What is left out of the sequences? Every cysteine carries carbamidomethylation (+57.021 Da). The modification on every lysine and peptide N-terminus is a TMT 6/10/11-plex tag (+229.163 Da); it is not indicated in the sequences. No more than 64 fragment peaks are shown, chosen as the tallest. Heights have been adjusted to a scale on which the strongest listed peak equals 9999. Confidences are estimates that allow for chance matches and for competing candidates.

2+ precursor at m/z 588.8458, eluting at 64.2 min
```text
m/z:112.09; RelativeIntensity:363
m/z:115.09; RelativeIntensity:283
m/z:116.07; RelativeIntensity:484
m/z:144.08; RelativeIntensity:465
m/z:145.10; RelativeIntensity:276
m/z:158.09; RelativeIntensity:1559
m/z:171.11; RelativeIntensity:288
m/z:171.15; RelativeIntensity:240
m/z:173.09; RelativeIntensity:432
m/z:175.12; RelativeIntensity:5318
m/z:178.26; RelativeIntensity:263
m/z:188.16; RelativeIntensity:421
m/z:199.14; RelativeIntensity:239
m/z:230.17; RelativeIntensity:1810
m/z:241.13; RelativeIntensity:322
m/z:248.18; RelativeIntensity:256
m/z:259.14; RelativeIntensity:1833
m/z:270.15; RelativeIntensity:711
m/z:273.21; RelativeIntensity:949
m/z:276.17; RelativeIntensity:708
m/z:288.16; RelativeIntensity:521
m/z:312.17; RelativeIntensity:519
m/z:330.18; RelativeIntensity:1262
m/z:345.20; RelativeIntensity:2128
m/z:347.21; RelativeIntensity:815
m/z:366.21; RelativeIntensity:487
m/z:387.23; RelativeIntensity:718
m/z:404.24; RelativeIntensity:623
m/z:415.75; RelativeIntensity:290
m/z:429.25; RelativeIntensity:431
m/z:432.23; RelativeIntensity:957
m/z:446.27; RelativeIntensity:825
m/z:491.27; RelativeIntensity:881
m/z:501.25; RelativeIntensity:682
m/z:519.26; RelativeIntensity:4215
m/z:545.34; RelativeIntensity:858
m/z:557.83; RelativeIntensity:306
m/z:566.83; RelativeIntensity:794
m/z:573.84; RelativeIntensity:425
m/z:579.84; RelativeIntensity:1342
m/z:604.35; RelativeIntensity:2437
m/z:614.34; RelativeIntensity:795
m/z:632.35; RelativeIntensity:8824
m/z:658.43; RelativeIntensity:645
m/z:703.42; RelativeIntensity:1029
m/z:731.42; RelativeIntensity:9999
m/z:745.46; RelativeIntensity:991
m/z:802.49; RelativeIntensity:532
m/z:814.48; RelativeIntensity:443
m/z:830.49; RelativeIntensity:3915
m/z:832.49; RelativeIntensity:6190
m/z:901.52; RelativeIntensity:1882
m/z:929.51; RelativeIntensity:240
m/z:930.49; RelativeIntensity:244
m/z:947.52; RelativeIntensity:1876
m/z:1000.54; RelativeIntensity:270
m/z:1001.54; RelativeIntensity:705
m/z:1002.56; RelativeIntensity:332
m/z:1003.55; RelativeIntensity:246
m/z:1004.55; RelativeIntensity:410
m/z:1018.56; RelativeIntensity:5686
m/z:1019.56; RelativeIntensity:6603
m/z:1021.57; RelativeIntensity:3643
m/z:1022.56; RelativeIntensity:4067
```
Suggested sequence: DSSIVVATR (confident, 99%)
Formula: C47[13C]4H90N13[15N]O17
Calculated monoisotopic mass: 1175.6713 Da
Bonds covered: 8 of 8
Order taken from the database: none
Fragment assignments:
imm R-NH3	112.09
internal-AT-CO	145.10
y1-NH3	158.09
internal-VA	171.11
internal-VV-CO	171.15
internal-AT	173.09
y1	175.12
internal-VV	199.14
intact tag	230.17
y2-NH3	259.14
internal-SSI-H2O	270.15
y2	276.17
internal-SSI	288.16
y3-NH3	330.18
b1	345.20
y3	347.21
internal-SSIV	387.23
a2	404.24
y4-NH3	429.25
b2	432.23
y4	446.27
a3	491.27
b3-H2O	501.25
b3	519.26
y5	545.34
p-H2O 2+	579.84
a4	604.35
b4-H2O	614.34
b4	632.35
y6	658.43
a5	703.42
b5	731.42
y7	745.46
a6	802.49
y8-H2O	814.48
b6	830.49
y8	832.49
b7	901.52
b8	1002.56

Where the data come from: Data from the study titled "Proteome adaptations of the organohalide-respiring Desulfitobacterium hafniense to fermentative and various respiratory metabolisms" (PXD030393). The origin of the sample is Desulfitobacterium hafniense DCB-2. Sample conditions: strain: DCB-2; material: cells; extract: OFF-Gel peptide fraction; fraction: 03. The digest was prepared with trypsin. Tandem mass spectra were obtained on Orbitrap Fusion Lumos by means of HCD fragmentation.